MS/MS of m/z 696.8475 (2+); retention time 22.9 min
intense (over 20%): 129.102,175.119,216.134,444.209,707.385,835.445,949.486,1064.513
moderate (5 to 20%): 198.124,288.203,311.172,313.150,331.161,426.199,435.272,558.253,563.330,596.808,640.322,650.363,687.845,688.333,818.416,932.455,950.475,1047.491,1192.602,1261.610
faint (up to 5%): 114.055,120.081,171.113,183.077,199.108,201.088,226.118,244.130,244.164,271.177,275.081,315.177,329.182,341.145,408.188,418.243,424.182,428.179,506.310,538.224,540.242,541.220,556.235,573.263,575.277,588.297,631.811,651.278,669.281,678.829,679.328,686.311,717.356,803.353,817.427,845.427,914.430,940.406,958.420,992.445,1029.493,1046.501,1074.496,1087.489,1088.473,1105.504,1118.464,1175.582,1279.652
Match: [Acetyl]-ASKDNQGSGAFIR (99%)
Elemental formula: C58H93N19O21
Theoretical neutral mass: 1391.6793 Da
Precursor error: +0.8 ppm
Bonds covered: 12 of 12
Matched peaks:
- y1, 175.119
- y2, 288.203
- y3, 435.272
- y4, 506.310
- y5, 563.330
- y6, 650.363
- y7, 707.385
- y8, 835.445
- y9, 949.486
- y10, 1064.513
- y11, 1192.602
- y11^2+, 596.808
- y12, 1279.652
- y12^2+, 640.322
- b1, 114.055
- b2, 201.088
- b3, 329.182
- b4, 444.209
- b5, 558.253
- b6, 686.311
- b10, 958.420
- y2-NH3, 271.177
- y3-NH3, 418.243
- y8-H2O, 817.427
- y8-NH3, 818.416
- y9-NH3, 932.455
- y10-H2O, 1046.501
- y10-NH3, 1047.491
- y11-NH3, 1175.582
- y11-NH3^2+, 588.297
- y12-NH3^2+, 631.811
- b2-H2O, 183.077
- b3-H2O, 311.172
- b4-H2O, 426.199
- b5-H2O, 540.242
- b6-NH3, 669.281
- b10-H2O, 940.406
- b11-H2O, 1087.489
- b11-NH3, 1088.473
- parent-H2O^2+, 687.845
- parent-NH3^2+, 688.333
- internal SK-H2O, 198.124
- internal SK, 216.134
- internal KD, 244.130
- internal SKD-H2O, 313.150
- internal SKD, 331.161
- immonium F, 120.081

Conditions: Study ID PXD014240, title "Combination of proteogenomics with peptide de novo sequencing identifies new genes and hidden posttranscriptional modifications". Sample species: Sordaria macrospora. Sample conditions: strain: R19027 (wild type); genotype: wild type; genome: PRJNA391581; material: mycelium; time: 7 days; medium: BMM liquid medium; method: trypsin digestion, pH 8. Enzyme used for proteolysis: trypsin.